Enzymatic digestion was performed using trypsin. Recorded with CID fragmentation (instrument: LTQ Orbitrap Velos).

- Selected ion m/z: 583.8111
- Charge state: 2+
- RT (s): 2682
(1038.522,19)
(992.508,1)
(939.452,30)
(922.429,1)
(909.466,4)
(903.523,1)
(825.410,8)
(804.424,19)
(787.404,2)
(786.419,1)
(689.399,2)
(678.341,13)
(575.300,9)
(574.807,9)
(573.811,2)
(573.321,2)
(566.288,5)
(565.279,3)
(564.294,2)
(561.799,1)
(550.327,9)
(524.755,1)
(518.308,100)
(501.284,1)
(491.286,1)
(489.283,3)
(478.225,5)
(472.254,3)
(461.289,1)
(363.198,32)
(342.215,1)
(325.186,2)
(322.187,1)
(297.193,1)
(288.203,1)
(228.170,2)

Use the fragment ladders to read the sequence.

For precursor m/z 583.8111 and charge 2+: neutral mass 1165.608 Da.

y ladder, starting at 19.018 for water plus a proton, read from the C-terminus:
y 363.198: +344.180 = an open gap
y 478.225: +115.027 = D
y 678.341: +200.116 = a gap that could be L/I + S, or T + V
y 825.410: +147.069 = F
y 939.452: +114.042 = N
y 1038.522: +99.070 = V
Final y -> MH+: 128.09 = K

The b ions, taken from the N-terminus, build up from a proton (1.007):
b2 228.170: +227.163 = a gap that could be K + V
b3 342.215: +114.045 = N
b4 489.283: +147.068 = F
b6 689.399: +200.116 = a gap that could be L/I + S, or T + V
b7 804.424: +115.025 = D
b9 992.508: +188.084 = a gap that could be S + T
MH+ - H2O - last b ion: 156.10 = R

Result: KVNF[200.116]D[188.084]R, incomplete where a mass is shown.

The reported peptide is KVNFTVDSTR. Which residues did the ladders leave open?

200.116 Da is TV, whose residues add up to 200.116.
188.084 Da is ST, whose residues add up to 188.080.
The whole peptide comes to 1165.609 Da, against 1165.608 measured.

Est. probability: 0.99
Explained peaks:
y3	363.198
y4	478.225
y6	678.341
y7	825.410
y8	939.452
y9	1038.522
b2	228.170
b3	342.215
b4	489.283
b6	689.399
b7	804.424
b9	992.508
y8-NH3	922.429
b3-NH3	325.186
b4-NH3	472.254
b7-H2O	786.419
b7-NH3	787.404
a4	461.289
p-H2O 2+	574.807
p-NH3 2+	575.300